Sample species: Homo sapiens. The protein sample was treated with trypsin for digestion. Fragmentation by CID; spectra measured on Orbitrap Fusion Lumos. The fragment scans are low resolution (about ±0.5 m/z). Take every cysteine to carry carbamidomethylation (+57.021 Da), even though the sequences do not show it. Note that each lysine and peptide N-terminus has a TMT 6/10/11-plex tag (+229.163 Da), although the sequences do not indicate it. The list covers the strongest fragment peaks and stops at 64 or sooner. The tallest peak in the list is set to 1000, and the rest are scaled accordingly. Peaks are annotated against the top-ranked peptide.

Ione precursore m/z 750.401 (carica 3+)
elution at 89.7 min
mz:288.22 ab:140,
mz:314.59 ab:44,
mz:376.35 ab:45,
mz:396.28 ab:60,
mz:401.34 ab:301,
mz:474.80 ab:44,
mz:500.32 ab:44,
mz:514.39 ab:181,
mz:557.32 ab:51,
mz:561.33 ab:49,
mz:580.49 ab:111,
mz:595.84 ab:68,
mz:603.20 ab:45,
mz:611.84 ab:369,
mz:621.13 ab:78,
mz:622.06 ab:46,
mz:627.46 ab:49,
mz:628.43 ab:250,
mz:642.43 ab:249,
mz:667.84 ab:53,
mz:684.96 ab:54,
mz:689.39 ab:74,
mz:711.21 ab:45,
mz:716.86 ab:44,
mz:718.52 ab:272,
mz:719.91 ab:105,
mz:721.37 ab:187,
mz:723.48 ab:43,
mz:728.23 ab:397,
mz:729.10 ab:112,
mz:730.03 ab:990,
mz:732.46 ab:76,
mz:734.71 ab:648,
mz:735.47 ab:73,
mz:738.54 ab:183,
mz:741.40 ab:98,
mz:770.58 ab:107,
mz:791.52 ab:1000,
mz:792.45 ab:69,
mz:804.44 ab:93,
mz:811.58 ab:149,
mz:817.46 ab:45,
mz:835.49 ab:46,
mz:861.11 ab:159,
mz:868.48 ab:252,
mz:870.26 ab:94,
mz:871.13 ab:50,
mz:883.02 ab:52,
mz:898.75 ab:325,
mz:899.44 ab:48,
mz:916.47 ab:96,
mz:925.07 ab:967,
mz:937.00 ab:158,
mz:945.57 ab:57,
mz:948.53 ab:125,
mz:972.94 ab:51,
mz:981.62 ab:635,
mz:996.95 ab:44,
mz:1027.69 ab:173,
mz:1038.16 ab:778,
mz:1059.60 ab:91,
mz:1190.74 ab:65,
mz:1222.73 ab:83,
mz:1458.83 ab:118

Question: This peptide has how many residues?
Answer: 17 residues in total.

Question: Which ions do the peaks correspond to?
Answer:
- y2, 288.22
- y3, 401.34
- b3, 500.32
- y4, 514.39
- y9++, 595.84
- b9++, 611.84
- b4, 628.43
- y5, 642.43
- y12++, 730.03
- y6, 770.58
- b5, 791.52
- b5 iso1, 792.45
- b12++, 804.44
- y13++, 811.58
- b13++, 868.48
- y7, 898.75
- b14++, 925.07
- b7, 945.57
- b15++, 981.62
- y8, 1027.69
- b16++, 1038.16
- b8, 1059.60
- y9, 1190.74
- b9, 1222.73
- y12, 1458.83

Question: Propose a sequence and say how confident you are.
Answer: {"AAQQYPGNYEQQQILIR": "99%"}

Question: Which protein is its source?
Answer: Golgi resident protein GCP60 (ACBD3, Q9H3P7), residues 262 to 278.